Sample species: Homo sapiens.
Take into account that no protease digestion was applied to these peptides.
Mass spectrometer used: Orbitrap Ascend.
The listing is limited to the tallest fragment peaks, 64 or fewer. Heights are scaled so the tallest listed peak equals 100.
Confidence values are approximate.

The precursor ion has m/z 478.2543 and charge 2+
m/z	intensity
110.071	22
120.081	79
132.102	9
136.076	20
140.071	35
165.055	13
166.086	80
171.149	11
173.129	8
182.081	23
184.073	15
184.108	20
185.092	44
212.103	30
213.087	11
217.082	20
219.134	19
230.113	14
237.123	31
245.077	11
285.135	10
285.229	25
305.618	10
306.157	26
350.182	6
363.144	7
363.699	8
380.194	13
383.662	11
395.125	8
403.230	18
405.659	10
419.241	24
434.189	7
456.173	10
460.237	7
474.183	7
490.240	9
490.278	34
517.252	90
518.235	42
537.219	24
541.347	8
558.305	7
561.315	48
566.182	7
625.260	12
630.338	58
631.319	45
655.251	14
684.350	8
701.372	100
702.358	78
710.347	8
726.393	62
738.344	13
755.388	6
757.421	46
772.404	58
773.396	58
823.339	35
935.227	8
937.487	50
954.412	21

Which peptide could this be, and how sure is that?
QTPAHIAAF 99%

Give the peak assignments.
110.071 = imm(H), 120.081 = imm(F), 166.086 = y1, 212.103 = b2-H2O, 213.087 = b2-NH3, 230.113 = b2, 237.123 = y2, 306.157 = internal PAH, 363.699 = y7++, 380.194 = b4-H2O, 419.241 = internal PAHI, 490.278 = internal PAHIA, 517.252 = b5-H2O, 518.235 = b5-NH3, 558.305 = y5, 561.315 = internal PAHIAA, 630.338 = b6-H2O, 631.319 = b6-NH3, 701.372 = b7-H2O, 702.358 = b7-NH3, 726.393 = y7, 772.404 = b8-H2O, 773.396 = b8-NH3